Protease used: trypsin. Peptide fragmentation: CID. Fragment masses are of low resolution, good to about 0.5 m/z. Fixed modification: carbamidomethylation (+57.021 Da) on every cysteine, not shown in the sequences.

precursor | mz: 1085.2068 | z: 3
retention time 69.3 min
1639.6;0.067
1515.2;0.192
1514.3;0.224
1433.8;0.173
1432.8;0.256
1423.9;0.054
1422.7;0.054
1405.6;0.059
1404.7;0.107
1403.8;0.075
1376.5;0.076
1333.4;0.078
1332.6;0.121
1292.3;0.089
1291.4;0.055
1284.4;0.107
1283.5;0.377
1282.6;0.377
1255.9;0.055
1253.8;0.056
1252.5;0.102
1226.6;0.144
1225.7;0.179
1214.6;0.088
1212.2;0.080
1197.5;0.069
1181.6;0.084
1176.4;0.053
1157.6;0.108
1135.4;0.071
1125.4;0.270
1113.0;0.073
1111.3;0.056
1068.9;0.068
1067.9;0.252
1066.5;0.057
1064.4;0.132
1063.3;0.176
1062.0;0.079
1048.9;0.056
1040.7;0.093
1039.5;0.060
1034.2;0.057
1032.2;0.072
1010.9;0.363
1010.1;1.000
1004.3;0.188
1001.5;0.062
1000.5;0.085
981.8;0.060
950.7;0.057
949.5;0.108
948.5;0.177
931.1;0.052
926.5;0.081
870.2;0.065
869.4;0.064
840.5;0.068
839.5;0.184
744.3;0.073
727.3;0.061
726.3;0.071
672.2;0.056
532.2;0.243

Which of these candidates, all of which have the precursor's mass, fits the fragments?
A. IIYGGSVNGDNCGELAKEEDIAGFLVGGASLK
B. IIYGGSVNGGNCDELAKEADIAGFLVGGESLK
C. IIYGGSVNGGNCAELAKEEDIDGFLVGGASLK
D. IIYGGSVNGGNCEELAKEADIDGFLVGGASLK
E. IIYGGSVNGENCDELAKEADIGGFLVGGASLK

(C)

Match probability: 0.99
Matched peaks: 532.2 [y6] | 672.2 [b7-H2O] | 726.3 [y8-H2O] | 744.3 [y8] | 839.5 [y16(2+)] | 948.5 [y10] | 949.5 [y10+i] | 981.8 [b19(2+)] | 1010.1 [y30(3+)] | 1039.5 [b20(2+)] | 1063.3 [y11] | 1064.4 [y11+i] | 1111.3 [y21(2+)] | 1176.4 [y12] | 1225.7 [y24(2+)] | 1282.6 [y25(2+)] | 1332.6 [y26(2+)] | 1432.8 [y29(2+)] | 1514.3 [y30(2+)]